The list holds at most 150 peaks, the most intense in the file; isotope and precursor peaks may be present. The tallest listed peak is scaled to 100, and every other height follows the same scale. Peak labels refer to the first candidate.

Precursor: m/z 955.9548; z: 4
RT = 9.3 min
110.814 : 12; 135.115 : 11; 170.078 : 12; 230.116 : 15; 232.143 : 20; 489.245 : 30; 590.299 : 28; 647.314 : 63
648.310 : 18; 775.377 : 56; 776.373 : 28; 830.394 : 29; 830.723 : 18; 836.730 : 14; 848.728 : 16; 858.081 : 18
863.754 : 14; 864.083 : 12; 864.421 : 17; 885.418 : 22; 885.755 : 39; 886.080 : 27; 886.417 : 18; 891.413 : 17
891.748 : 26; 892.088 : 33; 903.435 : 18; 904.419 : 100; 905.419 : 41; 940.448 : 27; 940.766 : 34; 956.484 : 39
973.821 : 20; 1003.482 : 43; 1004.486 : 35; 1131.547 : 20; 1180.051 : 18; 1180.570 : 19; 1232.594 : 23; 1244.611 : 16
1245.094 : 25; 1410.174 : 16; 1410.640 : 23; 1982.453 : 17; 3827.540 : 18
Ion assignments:
- 232.14: y2 +GR
- 489.25: y5 +GAE
- 590.30: y6 +T
- 647.31: y7 +G
- 775.38: y8 +Q
- 904.42: y9 +E
- 1003.48: y10 +V
- 1131.55: y11 +Q
- 1232.59: y12 +T
- 1180.05: b24++
- 863.75: b26+++ +ET
- 1180.57: b12-NH3
- 230.12: internal TQ
- 864.08: b26+++ isotope
- 864.42: b26+++ 2nd isotope
- 905.42: y9 isotope
- 1004.49: y10 isotope
Peptide call: ELGGNGRKEAGQAQM[+15.9949]NKGAGTSAEETTQVEQGTGAEGR [90%]
Formula: C150H250N52O63S | Theoretical neutral mass: 3819.7678 Da | Precursor error: +5.8 ppm | Intensity explained: 48% | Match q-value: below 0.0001 | Taxon: Acididesulfobacillus acetoxydans

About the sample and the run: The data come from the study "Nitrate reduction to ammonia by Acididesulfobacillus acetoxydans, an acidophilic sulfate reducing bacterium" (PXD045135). The biological source of the sample is Acididesulfobacillus acetoxydans. Protease used: trypsin. Fragmentation: HCD; instrument: Orbitrap Exploris 480.